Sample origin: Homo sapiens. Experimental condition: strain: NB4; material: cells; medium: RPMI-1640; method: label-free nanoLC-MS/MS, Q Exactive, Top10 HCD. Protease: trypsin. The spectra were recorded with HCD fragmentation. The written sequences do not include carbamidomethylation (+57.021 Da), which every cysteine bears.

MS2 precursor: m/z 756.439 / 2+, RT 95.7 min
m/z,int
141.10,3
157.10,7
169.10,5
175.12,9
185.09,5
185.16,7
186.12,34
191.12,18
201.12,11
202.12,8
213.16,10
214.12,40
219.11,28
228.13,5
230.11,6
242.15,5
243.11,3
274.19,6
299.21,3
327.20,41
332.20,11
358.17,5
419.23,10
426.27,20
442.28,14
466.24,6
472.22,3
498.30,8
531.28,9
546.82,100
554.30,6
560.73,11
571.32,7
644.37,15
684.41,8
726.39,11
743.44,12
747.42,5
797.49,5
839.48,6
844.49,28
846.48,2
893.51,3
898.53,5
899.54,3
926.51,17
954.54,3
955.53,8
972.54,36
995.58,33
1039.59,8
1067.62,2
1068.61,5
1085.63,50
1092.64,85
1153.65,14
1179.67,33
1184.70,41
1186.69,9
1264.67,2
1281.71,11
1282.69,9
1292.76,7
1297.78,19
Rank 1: NVIVLQTVLQEVR picked at isotope +1
Certainty: 90%
PTMs: none
Theoretical neutral mass: 1509.8879 Da
Backbone bonds with an ion: 10 of 12
Precursor neutral mass: 1510.863 Da (M+1 peak)
Annotated peaks: 1085.63 [y9], 327.20 [b3], 1184.70 [y10], 214.12 [b2], 972.54 [y8], 186.12 [a2], 844.49 [y7], 426.27 [b4], 1297.78 [y11], 644.37 [y5], 743.44 [y6], 175.12 [y1], 531.28 [y4], 955.53 [y8-NH3], 274.19 [y2], 1068.61 [y9-NH3], 299.21 [a3], 954.54 [y8-H2O], 1067.62 [y9-H2O]